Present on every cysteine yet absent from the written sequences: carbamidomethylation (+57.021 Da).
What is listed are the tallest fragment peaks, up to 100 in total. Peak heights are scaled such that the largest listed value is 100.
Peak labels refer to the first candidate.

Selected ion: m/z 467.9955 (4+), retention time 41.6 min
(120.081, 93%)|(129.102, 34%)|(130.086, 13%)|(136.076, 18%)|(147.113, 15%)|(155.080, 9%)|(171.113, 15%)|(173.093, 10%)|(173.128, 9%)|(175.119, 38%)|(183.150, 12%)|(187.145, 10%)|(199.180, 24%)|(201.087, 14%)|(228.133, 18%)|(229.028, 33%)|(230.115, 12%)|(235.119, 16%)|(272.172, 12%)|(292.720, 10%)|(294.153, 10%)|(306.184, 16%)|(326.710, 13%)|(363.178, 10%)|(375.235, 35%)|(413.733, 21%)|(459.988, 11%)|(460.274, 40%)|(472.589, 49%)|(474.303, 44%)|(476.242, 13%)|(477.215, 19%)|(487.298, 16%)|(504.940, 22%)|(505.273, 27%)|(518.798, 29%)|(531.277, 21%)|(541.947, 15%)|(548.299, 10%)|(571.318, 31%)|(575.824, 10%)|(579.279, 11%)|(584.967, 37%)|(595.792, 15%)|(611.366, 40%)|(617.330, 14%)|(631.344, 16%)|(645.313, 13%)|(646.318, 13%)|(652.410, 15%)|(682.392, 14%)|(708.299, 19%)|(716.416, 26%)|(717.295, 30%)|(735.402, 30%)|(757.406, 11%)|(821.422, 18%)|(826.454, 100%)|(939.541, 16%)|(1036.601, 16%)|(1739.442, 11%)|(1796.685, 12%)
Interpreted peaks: 175.119 y1 | 375.235 y3 | 474.303 y4 | 611.366 y5 | 306.184 y5²⁺ | 682.392 y6 | 826.454 y8 | 413.733 y8²⁺ | 939.541 y9 | 1036.601 y10 | 518.798 y10²⁺ | 575.824 y11²⁺ | 472.589 y13³⁺ | 504.940 y14³⁺ | 821.422 y15²⁺ | 228.133 b2 | 631.344 y12-NH3²⁺ | 363.178 internal-PHQ | 505.273 y14³⁺ 13C
Top hit: VQEPHQNPLGSAHVSIR
ID confidence: highly likely
Formula: C80H129N27O25; Calculated monoisotopic mass: 1867.9653 Da; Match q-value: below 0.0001; From protein: Transcription factor HIVEP2 (HIVEP2, P31629); Location: 2354-2370; Observed mass: 1867.953 Da; Residues whose order the peaks leave open: V1-Q2, H5-Q6, G10-S11, S15-I16

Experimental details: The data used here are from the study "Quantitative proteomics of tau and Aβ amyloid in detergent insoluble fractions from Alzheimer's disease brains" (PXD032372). Source organism: Homo sapiens. Proteins were cut into peptides with trypsin. For these measurements the instrument was Orbitrap Eclipse and fragmentation was done by HCD.